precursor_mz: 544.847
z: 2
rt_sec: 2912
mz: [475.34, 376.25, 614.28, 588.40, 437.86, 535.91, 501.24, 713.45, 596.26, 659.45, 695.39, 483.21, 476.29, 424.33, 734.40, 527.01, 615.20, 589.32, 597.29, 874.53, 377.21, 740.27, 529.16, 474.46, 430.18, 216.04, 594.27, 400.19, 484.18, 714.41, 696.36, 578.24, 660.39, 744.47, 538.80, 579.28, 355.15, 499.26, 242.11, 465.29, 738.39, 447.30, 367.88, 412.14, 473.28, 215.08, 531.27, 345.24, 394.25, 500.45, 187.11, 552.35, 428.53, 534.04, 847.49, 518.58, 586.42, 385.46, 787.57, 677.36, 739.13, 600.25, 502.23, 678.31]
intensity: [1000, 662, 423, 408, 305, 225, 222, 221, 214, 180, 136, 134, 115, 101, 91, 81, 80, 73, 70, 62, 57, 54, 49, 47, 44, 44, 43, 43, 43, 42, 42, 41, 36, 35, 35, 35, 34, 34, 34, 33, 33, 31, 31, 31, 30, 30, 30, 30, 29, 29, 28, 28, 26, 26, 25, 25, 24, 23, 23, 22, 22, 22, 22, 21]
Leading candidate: TLSQAIVK(+229.16)
Estimated confidence: firm
Runners-up: none close
Monoisotopic mass: 1087.6804 Da
Intensity explained: 77%
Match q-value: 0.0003
Source protein: U2 snRNP-associated SURP motif-containing protein (U2SURP, O15042)
Position in protein: 411-418
Precursor neutral mass: 1087.679 Da
Residues the ladder does not order: T1-L2
Assigned peaks: 376.25 is y1, 475.34 is y2, 588.40 is y3, 659.45 is y4, 787.57 is y5, 874.53 is y6, 437.86 is y6^2, 215.08 is b2, 430.18 is b4, 501.24 is b5, 614.28 is b6, 713.45 is b7, 412.14 is b4-18, 483.21 is b5-18, 596.26 is b6-18, 695.39 is b7-18, 187.11 is a2, 473.28 is a5, 535.91 is prec-18^2, 377.21 is y1 M+1, 476.29 is y2 M+1, 502.23 is b5 M+1, 589.32 is y3 M+1, 615.20 is b6 M+1, 660.39 is y4 M+1, 714.41 is b7 M+1

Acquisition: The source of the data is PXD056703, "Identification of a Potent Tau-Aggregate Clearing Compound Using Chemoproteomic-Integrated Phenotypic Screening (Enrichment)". Taxonomy: Homo sapiens. Conditions of this sample: strain: SH-SY5Y; material: cell lysate; extract: streptavidin enrichment of probe-labelled proteins. The proteins had been digested by trypsin. The spectra come from Orbitrap Fusion Lumos, and fragmentation was by CID. The fragment scans are low resolution (about ±0.5 m/z).